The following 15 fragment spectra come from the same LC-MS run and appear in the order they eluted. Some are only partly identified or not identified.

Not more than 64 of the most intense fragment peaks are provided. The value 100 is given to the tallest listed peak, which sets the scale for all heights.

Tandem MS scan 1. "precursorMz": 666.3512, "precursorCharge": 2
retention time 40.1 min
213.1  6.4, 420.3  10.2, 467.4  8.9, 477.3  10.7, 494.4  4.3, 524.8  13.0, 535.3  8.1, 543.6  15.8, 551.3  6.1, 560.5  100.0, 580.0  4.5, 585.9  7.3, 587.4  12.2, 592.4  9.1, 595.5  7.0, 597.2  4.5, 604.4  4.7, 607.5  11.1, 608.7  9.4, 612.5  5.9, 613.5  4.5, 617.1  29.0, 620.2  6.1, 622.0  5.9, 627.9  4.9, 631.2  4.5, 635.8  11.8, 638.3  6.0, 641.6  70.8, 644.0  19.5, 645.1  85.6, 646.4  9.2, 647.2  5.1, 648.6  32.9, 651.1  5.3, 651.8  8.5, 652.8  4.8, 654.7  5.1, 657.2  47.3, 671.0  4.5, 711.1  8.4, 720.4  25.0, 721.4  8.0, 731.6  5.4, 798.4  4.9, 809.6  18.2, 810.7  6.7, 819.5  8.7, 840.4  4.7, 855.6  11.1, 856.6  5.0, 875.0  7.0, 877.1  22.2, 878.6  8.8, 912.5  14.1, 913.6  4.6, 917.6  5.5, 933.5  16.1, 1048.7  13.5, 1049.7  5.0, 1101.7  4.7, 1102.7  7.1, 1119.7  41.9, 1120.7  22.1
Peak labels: 420.3 is y3, 467.4 is y7^2, 524.8 is y8^2, 535.3 is y4, 560.5 is y9^2, 595.5 is b6-17, 612.5 is b6, 617.1 is y10^2, 657.2 is precursor-18^2, 720.4 is y5, 721.4 is y5 iso1, 819.5 is y6, 912.5 is b8, 913.6 is b8 iso1, 933.5 is y7, 1048.7 is y8, 1049.7 is y8 iso1, 1101.7 is y9-18, 1102.7 is y9-17, 1119.7 is y9, 1120.7 is y9 iso1
Candidate: VIADNVK[Carbamidomethyl]DWSK, probability 0.55 or VIADNVKD[Carbamidomethyl]WSK, probability 0.15

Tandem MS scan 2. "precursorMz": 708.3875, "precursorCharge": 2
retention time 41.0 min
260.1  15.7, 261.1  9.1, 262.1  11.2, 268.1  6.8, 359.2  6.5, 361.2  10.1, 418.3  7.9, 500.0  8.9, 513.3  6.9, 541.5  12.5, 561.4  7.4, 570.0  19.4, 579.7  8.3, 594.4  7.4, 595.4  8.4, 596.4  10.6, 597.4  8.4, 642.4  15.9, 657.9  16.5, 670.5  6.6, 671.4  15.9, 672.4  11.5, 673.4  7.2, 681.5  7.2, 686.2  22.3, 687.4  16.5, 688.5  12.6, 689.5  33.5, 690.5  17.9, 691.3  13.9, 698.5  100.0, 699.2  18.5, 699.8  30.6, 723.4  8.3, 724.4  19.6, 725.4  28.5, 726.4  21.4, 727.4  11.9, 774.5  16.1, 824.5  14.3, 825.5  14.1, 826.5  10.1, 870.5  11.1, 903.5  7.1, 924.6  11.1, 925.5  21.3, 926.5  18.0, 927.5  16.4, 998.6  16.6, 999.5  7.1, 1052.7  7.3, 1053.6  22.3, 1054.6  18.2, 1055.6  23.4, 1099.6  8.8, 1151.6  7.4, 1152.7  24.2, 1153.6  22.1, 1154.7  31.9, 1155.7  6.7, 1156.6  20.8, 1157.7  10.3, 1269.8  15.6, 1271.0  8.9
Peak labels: 260.1 is y2, 418.3 is y4, 500.0 is b8^2, 513.3 is b4, 642.4 is b5, 699.8 is precursor-18^2, 774.5 is y7, 870.5 is b7, 903.5 is y8, 998.6 is b8, 999.5 is b8 iso1, 1099.6 is b9, 1156.6 is b10, 1157.7 is b10 iso1, 1269.8 is b11, 1271.0 is b11 iso1
Candidate: [Carbamidomethyl]-ISVREPMQTGIK, probability 0.65

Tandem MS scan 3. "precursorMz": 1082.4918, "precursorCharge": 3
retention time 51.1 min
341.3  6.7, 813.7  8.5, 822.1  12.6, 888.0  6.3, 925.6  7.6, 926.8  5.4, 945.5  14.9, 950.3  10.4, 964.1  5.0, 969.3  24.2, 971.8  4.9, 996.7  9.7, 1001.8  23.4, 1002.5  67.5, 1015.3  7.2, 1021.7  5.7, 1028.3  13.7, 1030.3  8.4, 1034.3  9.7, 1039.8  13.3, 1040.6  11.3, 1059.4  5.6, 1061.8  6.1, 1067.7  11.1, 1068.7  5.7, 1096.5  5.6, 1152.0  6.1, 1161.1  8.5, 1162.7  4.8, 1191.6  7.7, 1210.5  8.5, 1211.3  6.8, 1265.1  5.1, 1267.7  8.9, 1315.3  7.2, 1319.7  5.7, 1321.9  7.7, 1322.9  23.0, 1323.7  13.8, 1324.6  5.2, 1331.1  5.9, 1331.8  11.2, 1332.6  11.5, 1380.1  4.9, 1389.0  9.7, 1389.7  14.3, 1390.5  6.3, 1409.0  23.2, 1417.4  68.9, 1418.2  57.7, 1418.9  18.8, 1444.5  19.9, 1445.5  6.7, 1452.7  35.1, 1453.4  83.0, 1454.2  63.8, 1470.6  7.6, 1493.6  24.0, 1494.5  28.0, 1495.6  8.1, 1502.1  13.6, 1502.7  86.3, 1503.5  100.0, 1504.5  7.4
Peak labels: no ion series assigned
Candidate: not identified

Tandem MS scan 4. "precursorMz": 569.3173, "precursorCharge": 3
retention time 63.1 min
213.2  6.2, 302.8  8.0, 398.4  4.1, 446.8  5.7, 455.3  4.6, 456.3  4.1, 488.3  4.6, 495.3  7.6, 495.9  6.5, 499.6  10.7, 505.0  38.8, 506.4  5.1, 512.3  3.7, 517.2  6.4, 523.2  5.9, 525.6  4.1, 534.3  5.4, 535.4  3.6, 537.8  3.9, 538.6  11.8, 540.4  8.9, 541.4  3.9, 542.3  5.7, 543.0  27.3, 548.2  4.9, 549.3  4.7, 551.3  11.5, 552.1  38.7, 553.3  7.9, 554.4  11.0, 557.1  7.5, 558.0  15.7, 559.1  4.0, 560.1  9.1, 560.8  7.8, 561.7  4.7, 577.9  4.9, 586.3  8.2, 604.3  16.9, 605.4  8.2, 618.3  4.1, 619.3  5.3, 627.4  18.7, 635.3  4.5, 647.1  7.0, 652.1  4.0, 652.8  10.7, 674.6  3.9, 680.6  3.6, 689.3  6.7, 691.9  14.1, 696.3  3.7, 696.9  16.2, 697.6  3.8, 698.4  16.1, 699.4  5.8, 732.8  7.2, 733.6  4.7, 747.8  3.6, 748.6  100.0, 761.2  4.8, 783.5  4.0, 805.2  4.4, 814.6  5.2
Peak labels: 505.0 is y9^2, 543.0 is b10-18^2, 552.1 is b10^2, 554.4 is y10^2, 586.3 is y5-18, 604.3 is y5, 605.4 is y5 iso1, 698.4 is b6, 814.6 is y7
Candidate: [Carbamidomethyl]-GQDIKVPPPLPQFGR, probability 0.30 or GQD[Carbamidomethyl]IKVPPPLPQFGR, probability 0.20 or GQDIK[Carbamidomethyl]VPPPLPQFGR, probability 0.20

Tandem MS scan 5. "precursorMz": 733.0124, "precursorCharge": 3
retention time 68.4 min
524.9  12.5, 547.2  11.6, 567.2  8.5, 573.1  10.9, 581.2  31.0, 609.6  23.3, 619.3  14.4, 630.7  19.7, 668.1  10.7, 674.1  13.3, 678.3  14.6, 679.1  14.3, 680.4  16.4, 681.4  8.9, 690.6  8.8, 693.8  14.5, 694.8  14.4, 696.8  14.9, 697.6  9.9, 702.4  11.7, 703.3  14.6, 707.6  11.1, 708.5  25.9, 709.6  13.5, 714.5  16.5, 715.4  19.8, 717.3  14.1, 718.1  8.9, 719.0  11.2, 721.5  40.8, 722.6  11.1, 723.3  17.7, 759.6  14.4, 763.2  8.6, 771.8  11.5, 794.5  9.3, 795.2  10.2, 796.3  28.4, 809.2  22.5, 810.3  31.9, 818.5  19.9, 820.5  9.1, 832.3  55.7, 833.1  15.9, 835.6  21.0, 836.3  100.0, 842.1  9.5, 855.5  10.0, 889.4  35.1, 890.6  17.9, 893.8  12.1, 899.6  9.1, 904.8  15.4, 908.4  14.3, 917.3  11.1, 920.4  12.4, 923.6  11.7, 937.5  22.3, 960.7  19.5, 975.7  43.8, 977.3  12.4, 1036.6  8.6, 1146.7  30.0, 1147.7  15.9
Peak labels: no ion series assigned
Candidate: not identified

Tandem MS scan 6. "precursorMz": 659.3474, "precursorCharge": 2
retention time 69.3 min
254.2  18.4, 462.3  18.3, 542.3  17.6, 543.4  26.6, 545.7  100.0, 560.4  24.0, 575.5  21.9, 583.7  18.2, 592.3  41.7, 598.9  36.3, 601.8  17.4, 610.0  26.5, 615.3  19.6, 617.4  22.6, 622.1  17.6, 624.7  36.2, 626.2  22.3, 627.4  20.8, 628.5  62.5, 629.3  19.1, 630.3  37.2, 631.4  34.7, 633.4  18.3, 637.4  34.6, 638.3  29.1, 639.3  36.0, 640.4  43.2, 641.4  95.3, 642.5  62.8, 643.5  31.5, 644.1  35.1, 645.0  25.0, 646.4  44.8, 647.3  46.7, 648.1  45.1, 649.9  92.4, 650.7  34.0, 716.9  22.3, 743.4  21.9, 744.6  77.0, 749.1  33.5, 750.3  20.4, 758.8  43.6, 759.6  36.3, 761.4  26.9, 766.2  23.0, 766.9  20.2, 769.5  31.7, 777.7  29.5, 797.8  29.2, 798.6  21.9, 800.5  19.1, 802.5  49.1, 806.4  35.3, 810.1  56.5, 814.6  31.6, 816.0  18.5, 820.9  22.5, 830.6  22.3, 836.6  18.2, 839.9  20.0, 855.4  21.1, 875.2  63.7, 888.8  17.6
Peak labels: 462.3 is y4, 575.5 is y5, 646.4 is y6, 743.4 is b7, 830.6 is y8
Candidate: LADM[Carbamidomethyl]ALALESAR, probability 0.10 or [Carbamidomethyl]-LADMALALESAR, probability 0.10 or LAD[Carbamidomethyl]MALALESAR, probability 0.10

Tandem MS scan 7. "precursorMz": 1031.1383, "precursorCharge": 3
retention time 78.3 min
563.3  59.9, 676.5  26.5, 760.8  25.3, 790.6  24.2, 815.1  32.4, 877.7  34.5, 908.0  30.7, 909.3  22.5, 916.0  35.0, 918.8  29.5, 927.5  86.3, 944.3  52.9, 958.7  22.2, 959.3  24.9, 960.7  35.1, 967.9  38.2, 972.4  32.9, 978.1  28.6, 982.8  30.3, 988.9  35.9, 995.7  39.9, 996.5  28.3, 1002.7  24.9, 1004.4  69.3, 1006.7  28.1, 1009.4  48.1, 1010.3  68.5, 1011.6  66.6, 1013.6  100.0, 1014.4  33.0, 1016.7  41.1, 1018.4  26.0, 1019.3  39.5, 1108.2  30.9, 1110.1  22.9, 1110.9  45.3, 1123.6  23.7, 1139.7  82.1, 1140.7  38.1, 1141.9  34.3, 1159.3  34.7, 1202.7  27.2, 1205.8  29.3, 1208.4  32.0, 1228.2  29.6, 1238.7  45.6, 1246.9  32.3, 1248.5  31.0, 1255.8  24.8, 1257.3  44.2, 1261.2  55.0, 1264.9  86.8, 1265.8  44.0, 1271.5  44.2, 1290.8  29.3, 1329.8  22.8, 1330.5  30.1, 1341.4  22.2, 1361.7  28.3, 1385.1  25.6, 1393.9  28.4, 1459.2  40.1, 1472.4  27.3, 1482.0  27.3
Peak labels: 563.3 is y4, 676.5 is y5, 790.6 is y6, 815.1 is y13^2, 877.7 is y7, 916.0 is y15^2, 972.4 is y16^2, 1006.7 is y8-18, 1016.7 is b9, 1139.7 is y9, 1140.7 is y9 iso1, 1208.4 is b21^2, 1238.7 is y10, 1255.8 is b22-18^2, 1261.2 is y21^2, 1264.9 is b22^2, 1361.7 is b12, 1482.0 is y12
Candidate: LKEAQNTC[Carbamidomethyl]AMLTTFNEVDM[Oxidation]SNIQEMR at M+1, probability 0.45 or LKEAQN[Deamidated]TC[Carbamidomethyl]AMLTTFNEVDM[Oxidation]SNIQEMR, probability 0.20 or LKEAQ[Deamidated]NTC[Carbamidomethyl]AMLTTFNEVDM[Oxidation]SNIQEMR, probability 0.10 or LKEAQNTC[Carbamidomethyl]AMLTTFN[Deamidated]EVDM[Oxidation]SNIQEMR, probability 0.05
Protein match: Dihydrolipoyllysine-residue succinyltransferase component of 2-oxoglutarate dehydrogenase complex, mitochondrial (Dlst, Q9D2G2)
Position in protein: 239-264
Species: Mus musculus

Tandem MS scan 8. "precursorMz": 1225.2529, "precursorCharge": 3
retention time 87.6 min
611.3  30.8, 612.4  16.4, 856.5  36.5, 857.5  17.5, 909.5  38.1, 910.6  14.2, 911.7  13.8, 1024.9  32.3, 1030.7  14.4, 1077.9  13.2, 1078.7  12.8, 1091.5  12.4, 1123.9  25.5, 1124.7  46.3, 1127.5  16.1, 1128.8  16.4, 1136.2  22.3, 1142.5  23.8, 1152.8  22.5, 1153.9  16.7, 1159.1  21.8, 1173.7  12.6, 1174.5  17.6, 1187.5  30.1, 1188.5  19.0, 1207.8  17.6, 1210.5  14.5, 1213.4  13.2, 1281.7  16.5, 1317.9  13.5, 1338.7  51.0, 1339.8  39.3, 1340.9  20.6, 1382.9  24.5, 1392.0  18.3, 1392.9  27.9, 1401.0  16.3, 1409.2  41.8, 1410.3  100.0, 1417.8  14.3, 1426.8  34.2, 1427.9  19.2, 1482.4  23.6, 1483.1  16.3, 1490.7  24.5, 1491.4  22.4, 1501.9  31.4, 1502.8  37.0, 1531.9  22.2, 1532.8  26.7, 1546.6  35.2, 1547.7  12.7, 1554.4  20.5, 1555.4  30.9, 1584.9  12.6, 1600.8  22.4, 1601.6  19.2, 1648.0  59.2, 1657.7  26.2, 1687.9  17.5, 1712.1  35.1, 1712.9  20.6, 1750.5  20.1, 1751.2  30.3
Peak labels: 611.3 is y4, 612.4 is y4 iso1, 856.5 is b7, 857.5 is b7 iso1, 909.5 is y7, 910.6 is y7 iso1, 1024.9 is y8, 1123.9 is y18^2, 1152.8 is y9, 1153.9 is y9 iso1, 1159.1 is b19-18^2, 1173.7 is y19^2, 1187.5 is y29^3 or b20-18^2, 1281.7 is y10, 1338.7 is y11, 1339.8 is y11 iso1, 1382.9 is b23^2, 1409.2 is y23^2, 1426.8 is b12, 1427.9 is b12 iso1, 1490.7 is y24^2, 1501.9 is y12, 1531.9 is b26^2, 1584.9 is b14, 1687.9 is y13, 1712.1 is y28^2
Candidate: IHEGKQYPC[Carbamidomethyl]TLVGTWNTWYGEQDQAVHLWR at M+1, probability 0.80 or IHEGKQ[Deamidated]YPC[Carbamidomethyl]TLVGTWNTWYGEQDQAVHLWR, probability 0.05
Protein match: Protein NipSnap homolog 2 (Nipsnap2, O55126)
Position in protein: 95-124
Species: Mus musculus

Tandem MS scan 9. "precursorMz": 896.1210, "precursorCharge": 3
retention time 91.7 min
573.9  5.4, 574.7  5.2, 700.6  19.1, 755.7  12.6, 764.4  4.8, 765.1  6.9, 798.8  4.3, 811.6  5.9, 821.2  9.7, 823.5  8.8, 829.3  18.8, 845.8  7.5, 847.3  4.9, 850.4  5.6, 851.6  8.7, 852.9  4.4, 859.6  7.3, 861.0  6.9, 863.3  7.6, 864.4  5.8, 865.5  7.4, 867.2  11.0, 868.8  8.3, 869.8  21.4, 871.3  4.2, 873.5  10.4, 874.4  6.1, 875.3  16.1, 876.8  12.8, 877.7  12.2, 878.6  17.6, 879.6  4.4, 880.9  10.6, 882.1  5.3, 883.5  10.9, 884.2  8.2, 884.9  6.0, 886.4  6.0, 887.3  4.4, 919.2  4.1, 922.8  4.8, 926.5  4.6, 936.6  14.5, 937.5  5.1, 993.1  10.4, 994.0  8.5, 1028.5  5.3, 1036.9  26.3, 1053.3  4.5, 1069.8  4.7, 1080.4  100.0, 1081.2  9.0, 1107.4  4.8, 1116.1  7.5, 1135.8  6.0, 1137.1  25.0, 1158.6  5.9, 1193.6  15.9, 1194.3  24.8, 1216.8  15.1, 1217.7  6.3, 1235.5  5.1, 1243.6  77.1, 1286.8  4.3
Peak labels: 700.6 is y12^2, 765.1 is y13^2, 821.2 is y14^2, 867.2 is b16^2, 1036.9 is y18^2, 1080.4 is y19^2, 1137.1 is y20^2, 1158.6 is b11, 1194.3 is y21^2, 1243.6 is y22^2
Candidate: TVVNISSLC[Carbamidomethyl]ALQ[Deamidated]PYKGWGLYC[Carbamidomethyl]AGK, probability 0.55 or TVVNISSLC[Carbamidomethyl]ALQPYKGWGLYC[Carbamidomethyl]AGK at M+1, probability 0.15

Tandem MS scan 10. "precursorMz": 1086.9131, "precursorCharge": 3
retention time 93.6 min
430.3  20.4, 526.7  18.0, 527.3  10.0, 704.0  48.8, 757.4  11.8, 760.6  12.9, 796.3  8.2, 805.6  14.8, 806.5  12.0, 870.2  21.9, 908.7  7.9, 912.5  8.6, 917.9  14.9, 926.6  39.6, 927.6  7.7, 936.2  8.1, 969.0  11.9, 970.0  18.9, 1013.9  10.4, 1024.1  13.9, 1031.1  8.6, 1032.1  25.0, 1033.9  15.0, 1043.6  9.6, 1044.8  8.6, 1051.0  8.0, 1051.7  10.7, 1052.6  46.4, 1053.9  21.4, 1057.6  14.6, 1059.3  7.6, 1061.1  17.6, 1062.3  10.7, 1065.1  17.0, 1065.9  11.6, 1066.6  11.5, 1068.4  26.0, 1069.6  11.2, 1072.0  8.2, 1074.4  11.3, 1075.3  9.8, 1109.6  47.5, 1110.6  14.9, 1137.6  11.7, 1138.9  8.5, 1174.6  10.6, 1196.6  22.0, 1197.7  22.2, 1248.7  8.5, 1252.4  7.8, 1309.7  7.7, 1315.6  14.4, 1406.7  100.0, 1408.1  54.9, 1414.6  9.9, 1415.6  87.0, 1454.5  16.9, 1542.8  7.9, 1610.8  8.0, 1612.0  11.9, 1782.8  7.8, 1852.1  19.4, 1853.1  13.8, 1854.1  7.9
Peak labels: 430.3 is y4, 704.0 is y15^2, 757.4 is y8, 760.6 is y16^2, 926.6 is b18^2, 1032.1 is b20^2, 1052.6 is y11, 1066.6 is b21-18^2, 1109.6 is y12, 1110.6 is y12 iso1, 1137.6 is b11, 1174.6 is y24^2, 1196.6 is y13, 1309.7 is y14, 1406.7 is y15, 1415.6 is b29^2, 1542.8 is b32^2, 1610.8 is b16
Candidate: VRGPDAAPFLLGLSTN[Deamidated]ELPLSGPPTGAAQPSAR, probability 0.30 or VRGPDAAPFLLGLSTNELPLSGPPTGAAQPSAR at M+1, probability 0.05

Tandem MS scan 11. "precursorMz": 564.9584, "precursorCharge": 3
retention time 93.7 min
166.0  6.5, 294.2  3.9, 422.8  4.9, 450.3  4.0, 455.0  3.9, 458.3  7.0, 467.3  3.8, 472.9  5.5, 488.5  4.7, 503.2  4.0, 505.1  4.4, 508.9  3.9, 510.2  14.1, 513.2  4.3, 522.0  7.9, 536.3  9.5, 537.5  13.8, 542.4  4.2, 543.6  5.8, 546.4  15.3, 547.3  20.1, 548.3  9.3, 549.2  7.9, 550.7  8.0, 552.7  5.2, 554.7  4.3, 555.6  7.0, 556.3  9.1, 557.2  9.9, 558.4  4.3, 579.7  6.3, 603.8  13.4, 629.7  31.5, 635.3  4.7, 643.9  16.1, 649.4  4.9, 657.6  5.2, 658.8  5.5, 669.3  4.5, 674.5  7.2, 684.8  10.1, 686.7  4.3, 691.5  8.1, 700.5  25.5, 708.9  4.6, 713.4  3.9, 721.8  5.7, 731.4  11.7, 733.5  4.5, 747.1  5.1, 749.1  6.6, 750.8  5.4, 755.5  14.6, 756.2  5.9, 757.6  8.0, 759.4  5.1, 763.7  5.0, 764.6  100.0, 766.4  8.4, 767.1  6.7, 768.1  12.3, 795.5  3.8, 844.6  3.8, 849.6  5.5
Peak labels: 166.0 is y1, 294.2 is y2, 510.2 is y8^2, 536.3 is y4, 603.8 is y9^2, 643.9 is b11^2, 674.5 is b6, 691.5 is b12-18^2, 700.5 is b12^2, 731.4 is b7, 755.5 is b13-18^2, 764.6 is b13^2, 768.1 is y12^2, 844.6 is b8, 849.6 is y6
Candidate: SADTLWGIQK[Carbamidomethyl]ELQF, probability 0.55 or SADTLWGIQKE[Carbamidomethyl]LQF, probability 0.20

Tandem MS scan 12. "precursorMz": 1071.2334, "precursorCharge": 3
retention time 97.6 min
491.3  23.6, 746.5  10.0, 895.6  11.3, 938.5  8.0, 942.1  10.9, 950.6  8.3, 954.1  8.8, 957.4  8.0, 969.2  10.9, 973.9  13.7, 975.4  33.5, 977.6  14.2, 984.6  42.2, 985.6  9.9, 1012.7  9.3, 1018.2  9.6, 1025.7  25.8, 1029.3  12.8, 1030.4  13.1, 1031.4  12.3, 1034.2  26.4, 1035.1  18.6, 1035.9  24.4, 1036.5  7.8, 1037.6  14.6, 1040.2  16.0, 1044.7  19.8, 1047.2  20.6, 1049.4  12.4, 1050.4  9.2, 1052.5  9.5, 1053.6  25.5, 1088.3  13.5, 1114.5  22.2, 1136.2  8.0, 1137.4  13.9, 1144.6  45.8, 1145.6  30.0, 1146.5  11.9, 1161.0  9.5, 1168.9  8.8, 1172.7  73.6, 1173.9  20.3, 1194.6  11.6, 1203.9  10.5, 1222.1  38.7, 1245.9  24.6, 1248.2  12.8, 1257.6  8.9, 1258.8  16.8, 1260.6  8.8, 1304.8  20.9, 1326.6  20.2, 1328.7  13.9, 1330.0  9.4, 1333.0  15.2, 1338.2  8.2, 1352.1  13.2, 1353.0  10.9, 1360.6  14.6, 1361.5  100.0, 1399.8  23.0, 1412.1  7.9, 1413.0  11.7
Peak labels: 491.3 is y4, 942.1 is b19^2, 957.4 is b9, 977.6 is b20^2, 984.6 is y9, 985.6 is y9 iso1, 1034.2 is b21^2, 1044.7 is b10, 1114.5 is b22^2, 1144.6 is y10, 1145.6 is y10 iso1, 1257.6 is y11, 1328.7 is y12, 1399.8 is y13 or b13
Candidate: ASLQELDLSSNKLGNAGIAALC[Carbamidomethyl]PGLLLPSC[Carbamidomethyl]K at M+1, probability 0.55 or ASLQELDLSSNKLGN[Deamidated]AGIAALC[Carbamidomethyl]PGLLLPSC[Carbamidomethyl]K, probability 0.20 or ASLQELDLSSN[Deamidated]KLGNAGIAALC[Carbamidomethyl]PGLLLPSC[Carbamidomethyl]K, probability 0.10
Protein match: Ribonuclease inhibitor (Rnh1, Q91VI7)
Position in protein: 222-252
Species: Mus musculus

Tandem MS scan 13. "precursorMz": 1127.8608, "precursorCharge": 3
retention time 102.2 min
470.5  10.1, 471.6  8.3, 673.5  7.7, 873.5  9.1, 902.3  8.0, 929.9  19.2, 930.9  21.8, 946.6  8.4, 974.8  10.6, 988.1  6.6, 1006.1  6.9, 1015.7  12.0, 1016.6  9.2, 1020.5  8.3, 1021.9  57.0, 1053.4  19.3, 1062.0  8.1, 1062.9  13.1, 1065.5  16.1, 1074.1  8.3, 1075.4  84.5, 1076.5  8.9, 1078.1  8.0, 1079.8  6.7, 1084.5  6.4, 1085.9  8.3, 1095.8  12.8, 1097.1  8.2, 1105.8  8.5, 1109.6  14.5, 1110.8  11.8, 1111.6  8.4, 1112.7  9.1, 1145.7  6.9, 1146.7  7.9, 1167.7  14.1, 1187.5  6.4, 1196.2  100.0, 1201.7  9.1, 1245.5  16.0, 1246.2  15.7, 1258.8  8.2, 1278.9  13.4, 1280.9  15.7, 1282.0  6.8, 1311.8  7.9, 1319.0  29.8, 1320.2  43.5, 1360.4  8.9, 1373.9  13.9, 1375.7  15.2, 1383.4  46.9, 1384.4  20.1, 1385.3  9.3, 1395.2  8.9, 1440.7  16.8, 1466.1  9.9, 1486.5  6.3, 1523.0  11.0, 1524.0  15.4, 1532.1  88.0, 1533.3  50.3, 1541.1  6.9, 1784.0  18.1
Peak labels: 873.5 is y7, 929.9 is y17^2, 1020.5 is a10, 1021.9 is y28^3, 1062.0 is b20^2, 1109.6 is b21-18^2, 1110.8 is y20^2, 1145.7 is y10, 1245.5 is y23^2 or b24-18^2, 1258.8 is y11, 1319.0 is y24^2, 1360.4 is b26^2, 1383.4 is y25^2, 1466.1 is b28^2, 1532.1 is y28^2
Candidate: ASC[Carbamidomethyl]PSLEFVGLM[Oxidation]TIGSFGHDLSQGPNPDFQR at M+1, probability 0.35 or ASC[Carbamidomethyl]PSLEFVGLM[Oxidation]TIGSFGHDLSQ[Deamidated]GPNPDFQR, probability 0.20

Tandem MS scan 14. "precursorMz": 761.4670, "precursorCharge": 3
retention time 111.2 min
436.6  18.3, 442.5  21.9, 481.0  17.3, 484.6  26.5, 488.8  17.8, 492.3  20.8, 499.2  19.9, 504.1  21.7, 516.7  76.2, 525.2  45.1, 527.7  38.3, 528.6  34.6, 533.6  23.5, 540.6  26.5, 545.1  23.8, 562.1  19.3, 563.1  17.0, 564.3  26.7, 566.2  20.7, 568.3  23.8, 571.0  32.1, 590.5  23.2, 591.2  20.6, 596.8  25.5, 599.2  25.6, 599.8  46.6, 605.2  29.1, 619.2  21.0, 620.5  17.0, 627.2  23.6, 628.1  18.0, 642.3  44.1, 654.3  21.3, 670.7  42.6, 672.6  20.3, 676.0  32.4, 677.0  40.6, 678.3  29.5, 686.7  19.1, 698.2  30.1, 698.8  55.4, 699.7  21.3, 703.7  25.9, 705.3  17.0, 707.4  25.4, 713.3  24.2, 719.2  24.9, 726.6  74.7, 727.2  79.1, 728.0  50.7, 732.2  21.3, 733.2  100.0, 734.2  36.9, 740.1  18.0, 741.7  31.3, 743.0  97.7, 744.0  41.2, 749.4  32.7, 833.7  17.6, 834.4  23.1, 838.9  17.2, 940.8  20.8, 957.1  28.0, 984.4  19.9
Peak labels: no ion series assigned
Candidate: unassigned

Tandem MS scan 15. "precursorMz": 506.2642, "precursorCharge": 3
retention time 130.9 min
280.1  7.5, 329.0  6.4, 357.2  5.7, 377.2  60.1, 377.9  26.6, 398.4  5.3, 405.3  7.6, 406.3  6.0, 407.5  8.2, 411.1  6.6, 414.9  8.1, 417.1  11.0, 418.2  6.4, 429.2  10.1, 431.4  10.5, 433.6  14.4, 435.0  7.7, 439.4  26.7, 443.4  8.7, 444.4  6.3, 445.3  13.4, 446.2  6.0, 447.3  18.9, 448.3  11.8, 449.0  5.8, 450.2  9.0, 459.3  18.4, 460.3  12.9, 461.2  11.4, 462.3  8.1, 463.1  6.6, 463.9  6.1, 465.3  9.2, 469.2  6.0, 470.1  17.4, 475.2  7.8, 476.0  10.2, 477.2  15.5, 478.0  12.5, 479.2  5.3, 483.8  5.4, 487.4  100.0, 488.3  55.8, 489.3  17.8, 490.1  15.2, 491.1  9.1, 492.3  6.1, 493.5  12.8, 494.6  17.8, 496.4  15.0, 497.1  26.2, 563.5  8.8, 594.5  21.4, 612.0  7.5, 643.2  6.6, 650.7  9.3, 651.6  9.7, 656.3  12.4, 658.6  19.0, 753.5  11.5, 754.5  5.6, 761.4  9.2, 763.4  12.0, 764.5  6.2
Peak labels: no ion series assigned
Candidate: none found

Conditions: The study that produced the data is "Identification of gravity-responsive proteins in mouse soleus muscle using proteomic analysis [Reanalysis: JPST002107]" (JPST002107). The sample under study is from Mus musculus. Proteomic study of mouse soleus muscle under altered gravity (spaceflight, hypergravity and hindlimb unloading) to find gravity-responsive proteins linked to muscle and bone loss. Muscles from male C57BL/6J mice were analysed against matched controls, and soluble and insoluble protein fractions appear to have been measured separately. The enzyme used for digestion was trypsin. Spectra were recorded on LTQ Orbitrap Elite using CID fragmentation. Fragments were measured at unit resolution, so match them within 0.5 m/z.